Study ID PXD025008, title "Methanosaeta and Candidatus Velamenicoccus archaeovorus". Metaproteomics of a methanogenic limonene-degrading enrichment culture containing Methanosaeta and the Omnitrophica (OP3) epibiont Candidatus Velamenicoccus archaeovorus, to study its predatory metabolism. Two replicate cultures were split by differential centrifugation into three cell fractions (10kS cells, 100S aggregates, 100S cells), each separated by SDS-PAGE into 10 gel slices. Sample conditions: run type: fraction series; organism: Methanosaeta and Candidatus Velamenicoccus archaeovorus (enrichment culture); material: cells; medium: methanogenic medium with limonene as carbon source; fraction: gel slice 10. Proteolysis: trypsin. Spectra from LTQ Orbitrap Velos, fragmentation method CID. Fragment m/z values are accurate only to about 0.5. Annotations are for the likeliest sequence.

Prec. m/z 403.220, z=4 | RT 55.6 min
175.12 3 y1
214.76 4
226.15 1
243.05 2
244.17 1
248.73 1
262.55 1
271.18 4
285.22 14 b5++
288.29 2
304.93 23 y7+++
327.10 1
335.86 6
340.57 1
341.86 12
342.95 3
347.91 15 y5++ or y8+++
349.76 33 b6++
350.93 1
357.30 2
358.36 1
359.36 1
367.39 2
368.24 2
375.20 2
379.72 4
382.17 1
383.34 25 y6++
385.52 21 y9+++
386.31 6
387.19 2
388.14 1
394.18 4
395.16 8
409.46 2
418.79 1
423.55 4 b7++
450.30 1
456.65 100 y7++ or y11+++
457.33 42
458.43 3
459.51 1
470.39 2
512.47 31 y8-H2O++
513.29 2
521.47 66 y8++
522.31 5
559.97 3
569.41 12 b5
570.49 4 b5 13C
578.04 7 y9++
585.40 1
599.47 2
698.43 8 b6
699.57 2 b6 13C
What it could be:
* DKLVLEFADKFER (almost certain, 99%)
Modified residues: none
Elemental formula: C74H116N18O22
Theoretical neutral mass: 1608.8512 Da
Matched intensity: 72%
Bonds covered: 5 of 12
Observed mass: 1608.851 Da
Residues the ladder does not order: D1-V4, A8-E12